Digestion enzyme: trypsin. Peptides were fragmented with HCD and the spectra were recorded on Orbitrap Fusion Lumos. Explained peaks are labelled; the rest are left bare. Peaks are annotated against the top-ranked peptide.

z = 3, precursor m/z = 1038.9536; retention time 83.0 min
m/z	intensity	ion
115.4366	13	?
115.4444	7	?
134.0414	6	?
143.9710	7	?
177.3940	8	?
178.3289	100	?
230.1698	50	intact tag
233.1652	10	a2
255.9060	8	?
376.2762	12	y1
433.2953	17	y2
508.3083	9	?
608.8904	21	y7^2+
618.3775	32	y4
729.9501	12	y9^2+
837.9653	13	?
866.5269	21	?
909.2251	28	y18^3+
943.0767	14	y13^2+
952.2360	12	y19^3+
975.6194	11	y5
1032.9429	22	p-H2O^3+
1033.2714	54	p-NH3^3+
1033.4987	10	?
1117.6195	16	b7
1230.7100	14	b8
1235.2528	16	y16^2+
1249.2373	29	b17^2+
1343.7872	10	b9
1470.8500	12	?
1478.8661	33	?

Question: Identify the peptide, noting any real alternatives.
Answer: FLEQQNK(tmt)ILLAELEQLK(tmt)GQGK(tmt) (prob. 99%)